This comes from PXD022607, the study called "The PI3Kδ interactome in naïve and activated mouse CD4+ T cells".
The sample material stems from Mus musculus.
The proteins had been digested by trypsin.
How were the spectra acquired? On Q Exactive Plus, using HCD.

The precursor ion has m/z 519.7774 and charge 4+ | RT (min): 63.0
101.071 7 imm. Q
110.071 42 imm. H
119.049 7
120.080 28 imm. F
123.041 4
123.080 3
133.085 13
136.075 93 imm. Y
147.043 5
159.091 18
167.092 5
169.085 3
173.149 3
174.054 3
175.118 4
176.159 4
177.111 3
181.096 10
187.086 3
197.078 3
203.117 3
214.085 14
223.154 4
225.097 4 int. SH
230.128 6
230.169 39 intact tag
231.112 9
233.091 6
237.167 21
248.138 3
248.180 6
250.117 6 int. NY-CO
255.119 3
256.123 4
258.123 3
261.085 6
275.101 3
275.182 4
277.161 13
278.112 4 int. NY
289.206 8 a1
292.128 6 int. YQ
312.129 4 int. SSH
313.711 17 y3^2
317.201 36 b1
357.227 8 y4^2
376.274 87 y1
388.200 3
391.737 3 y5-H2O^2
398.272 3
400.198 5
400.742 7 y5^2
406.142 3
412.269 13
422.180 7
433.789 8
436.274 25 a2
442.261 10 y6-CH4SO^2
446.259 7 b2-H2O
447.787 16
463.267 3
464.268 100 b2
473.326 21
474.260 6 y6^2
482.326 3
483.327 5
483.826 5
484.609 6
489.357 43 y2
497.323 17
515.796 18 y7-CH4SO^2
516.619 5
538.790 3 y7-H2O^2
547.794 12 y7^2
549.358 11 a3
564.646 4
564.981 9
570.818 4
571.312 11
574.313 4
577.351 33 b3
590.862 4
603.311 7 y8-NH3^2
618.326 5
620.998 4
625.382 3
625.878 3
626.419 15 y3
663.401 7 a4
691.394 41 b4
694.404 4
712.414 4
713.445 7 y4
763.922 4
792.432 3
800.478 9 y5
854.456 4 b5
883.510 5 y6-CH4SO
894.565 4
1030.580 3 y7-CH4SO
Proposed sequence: (+229.16)-SFINYQFM(+15.99)SSHIK(+229.16)
Estimated probability: 99%
Also possible: none
Modified residues: a TMT 6/10/11-plex tag on the N-terminus, oxidation on M8 and a TMT 6/10/11-plex tag on K13
Chemical formula: C90[13C]8H148N20[15N]2O25S
Mass error: -5.3 ppm
Share of listed intensity explained: 66%
Protein match: Transcriptional regulator Kaiso (Zbtb33, Q8BN78)
Position in protein: 556-568
Neutral mass: 2075.080 Da
Residues whose order the peaks leave open: none